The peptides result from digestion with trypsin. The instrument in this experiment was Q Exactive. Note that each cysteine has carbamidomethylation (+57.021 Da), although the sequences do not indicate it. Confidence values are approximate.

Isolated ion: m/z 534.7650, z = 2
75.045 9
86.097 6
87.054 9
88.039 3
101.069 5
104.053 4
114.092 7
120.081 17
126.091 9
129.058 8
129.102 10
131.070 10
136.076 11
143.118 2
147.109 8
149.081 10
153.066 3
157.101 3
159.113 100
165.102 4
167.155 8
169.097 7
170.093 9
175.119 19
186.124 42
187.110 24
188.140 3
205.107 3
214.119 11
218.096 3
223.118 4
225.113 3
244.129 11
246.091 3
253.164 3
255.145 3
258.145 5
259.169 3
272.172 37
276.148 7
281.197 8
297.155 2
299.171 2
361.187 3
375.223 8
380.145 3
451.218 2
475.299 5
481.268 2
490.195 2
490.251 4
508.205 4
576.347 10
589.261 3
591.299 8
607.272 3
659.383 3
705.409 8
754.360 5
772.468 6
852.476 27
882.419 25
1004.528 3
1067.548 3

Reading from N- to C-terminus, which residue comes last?
K, that is, lysine.

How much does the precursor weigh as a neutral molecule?
Taking the proton mass 1.00728 off the m/z and then multiplying by 2 gives 1067.515 Da.

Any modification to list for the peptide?
No, none.

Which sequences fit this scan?
SVGAYTDVEK
Confidence in the match: 99%

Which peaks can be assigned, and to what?
375.223  y3
490.251  y4
591.299  y5
754.360  y6
882.419  y8
187.110  b2
244.129  b3
129.102  y1-18
258.145  y2-18
169.097  b2-18
297.155  b4-18
159.113  a2
380.145  int YTD
88.039  immonium D
136.076  immonium Y

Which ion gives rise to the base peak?
m/z 159.113 is labelled a2, which refers to the first 2 residues (SV), charge 1+, minus CO.

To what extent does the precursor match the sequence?
Taking 534.7640 as the calculated m/z, the error equals +1.8 ppm.